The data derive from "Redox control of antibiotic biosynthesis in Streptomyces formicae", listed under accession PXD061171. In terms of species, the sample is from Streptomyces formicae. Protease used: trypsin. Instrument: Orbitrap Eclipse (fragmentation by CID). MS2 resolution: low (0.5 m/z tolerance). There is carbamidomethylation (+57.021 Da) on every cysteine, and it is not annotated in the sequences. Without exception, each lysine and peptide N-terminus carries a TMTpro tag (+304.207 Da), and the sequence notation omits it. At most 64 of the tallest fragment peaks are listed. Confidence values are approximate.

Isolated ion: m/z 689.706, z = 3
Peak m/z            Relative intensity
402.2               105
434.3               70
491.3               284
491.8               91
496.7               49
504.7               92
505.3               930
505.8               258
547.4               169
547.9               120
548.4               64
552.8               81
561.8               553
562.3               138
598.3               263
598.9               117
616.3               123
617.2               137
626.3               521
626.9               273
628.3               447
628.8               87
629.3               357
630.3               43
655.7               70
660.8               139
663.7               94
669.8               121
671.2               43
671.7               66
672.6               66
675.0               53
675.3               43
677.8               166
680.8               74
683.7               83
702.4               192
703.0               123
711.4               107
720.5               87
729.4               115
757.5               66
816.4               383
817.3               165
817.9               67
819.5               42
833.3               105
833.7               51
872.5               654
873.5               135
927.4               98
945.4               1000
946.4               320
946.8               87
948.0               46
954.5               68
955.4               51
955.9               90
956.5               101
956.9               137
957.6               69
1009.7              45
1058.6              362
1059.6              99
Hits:
  ELPLDHIESTPEGGLR [0.99]
PTMs: only the fixed ones; Molecular formula: C84[13C]7H148N22[15N]2O30; Backbone bonds with an ion: 10 of 15
Peak assignments:
ion	m/z
y4	402.2
b1	434.3
b6(2+)	505.3
b2	547.4
b7(2+)	561.8
y11(2+)	598.3
a3	616.3
b8(2+)	626.3
y6	628.3
y12(2+)	655.7
b9-18(2+)	660.8
b9(2+)	669.8
precursor-18(3+)	683.7
y7-18 or b10-18(2+)	711.4
b10(2+)	720.5
y7	729.4
b4	757.5
y8	816.4
y15(2+)	817.9
b12(2+)	833.7
b5	872.5
b5 iso1	873.5
y9-18	927.4
y9	945.4
y9 iso1	946.4
b6	1009.7
y10	1058.6
y10 iso1	1059.6